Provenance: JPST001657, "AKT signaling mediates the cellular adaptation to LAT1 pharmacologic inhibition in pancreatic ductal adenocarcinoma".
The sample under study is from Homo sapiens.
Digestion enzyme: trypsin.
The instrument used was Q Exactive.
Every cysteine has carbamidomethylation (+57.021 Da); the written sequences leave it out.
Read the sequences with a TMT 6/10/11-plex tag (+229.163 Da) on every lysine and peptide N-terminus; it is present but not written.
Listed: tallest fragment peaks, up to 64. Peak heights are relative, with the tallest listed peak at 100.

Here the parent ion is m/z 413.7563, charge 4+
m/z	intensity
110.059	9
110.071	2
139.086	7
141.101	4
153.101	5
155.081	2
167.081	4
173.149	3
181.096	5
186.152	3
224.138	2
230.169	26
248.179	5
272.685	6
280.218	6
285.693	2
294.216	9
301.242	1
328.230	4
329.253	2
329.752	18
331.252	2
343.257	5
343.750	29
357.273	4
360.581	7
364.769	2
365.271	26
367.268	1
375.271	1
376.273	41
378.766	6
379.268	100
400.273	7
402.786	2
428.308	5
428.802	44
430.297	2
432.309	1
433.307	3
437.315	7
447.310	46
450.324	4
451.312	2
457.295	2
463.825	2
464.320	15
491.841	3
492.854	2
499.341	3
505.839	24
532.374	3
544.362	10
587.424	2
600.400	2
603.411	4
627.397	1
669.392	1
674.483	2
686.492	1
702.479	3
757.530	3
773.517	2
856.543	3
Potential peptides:
1. KVAVAT(+79.97)PAK | confident
Modified residues: phosphorylation on T6
Calculated monoisotopic mass: 1651.0042 Da
Explained intensity: 64%
Bonds covered: 8 of 8
Protein's organism: Homo sapiens
Observed mass: 1650.996 Da
Residues whose order the peaks leave open: none
Peak annotations: 230.17 (tag ion) | 272.69 (y3(2+)) | 294.22 (b1(2+)) | 343.75 (b2(2+)) | 376.27 (y1) | 379.27 (b3(2+)) | 428.80 (b4(2+)) | 447.31 (y2) | 464.32 (b5(2+)) | 505.84 (b6-H3PO4(2+)) | 544.36 (y3) | 587.42 (b1) | 627.40 (y4-H3PO4) | 686.49 (b2) | 757.53 (b3)